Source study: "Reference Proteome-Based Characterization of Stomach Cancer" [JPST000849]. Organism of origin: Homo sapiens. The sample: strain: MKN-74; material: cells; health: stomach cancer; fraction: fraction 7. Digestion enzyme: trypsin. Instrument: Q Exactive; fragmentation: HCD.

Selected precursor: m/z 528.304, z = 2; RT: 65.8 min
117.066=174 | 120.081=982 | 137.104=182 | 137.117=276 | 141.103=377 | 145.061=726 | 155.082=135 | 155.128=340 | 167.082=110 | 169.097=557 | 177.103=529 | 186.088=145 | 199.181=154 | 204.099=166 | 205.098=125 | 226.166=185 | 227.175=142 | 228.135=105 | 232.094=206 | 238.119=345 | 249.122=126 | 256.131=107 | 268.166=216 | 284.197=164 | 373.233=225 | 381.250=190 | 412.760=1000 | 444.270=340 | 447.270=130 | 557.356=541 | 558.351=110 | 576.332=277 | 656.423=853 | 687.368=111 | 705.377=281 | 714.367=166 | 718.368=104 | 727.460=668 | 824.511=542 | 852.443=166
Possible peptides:
* SGSPAVLAFAK[Label:13C(6)15N(2)] [99%]
Mods: a heavy SILAC label on K11 | Elemental formula: C42[13C]6H78N10[15N]2O14 | Theoretical neutral mass: 1054.5902 Da | Cleavages seen: 9 of 10 | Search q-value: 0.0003 | Protein: Nuclear pore membrane glycoprotein 210 (NUP210, Q8TEM1) | Protein's organism: Homo sapiens | Observed mass: 1054.593 Da | Order not shown by the fragments: S1-G2
Fragment matches: a2 (117.066) | imm F (120.081) | y1-H2O (137.117) | int. PA-CO (141.103) | b2 (145.061) | y1 (155.128) | int. PA (169.097) | a3 (204.099) | y2 (226.166) | b3 (232.094) | int. SPA-H2O (238.119) | int. SPA (256.131) | int. PAV (268.166) | int. AVL (284.197) | y3 (373.233) | int. PAVL (381.250) | y8^2+ (412.760) | y4 (444.270) | y9-H2O^2+ (447.270) | y5 (557.356) | y6 (656.423) | y7 (727.460) | y8 (824.511)